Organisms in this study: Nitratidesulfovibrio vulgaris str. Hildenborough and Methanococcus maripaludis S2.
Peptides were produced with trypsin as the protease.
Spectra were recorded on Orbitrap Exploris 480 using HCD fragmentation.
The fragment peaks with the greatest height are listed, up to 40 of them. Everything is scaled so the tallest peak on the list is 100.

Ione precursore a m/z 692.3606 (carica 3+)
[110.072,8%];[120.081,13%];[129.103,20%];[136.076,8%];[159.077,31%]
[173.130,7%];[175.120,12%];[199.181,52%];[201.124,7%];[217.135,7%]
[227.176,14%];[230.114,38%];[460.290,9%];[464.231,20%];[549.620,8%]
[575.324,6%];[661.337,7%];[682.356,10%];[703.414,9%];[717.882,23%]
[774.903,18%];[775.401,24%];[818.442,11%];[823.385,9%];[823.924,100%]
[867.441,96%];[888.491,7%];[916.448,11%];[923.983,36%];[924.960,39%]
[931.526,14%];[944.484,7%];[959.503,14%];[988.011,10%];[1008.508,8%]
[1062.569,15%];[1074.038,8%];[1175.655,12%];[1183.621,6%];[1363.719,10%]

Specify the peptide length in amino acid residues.
The peptide is 19 residues long.

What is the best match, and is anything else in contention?
LINGEGQGMLMLDKDLATR (99%)

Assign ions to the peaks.
175.120: y1+, 199.181: a2+, 227.176: b2+, 460.290: y4+, 575.324: y5+, 682.356: y12++, 703.414: y6+, 774.903: y14++, 775.401: y14++ iso1, 818.442: y7+, 916.448: y17-NH3++, 924.960: y17++, 931.526: y8+, 1062.569: y9+, 1175.655: y10+, 1363.719: y12+

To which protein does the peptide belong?
Ferritin (DVU_1568, Q72BR6, Nitratidesulfovibrio vulgaris), residues 143 to 161.

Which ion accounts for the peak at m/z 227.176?
That peak, m/z 227.176, is b2+: the first 2 residues (LI), charge 1+.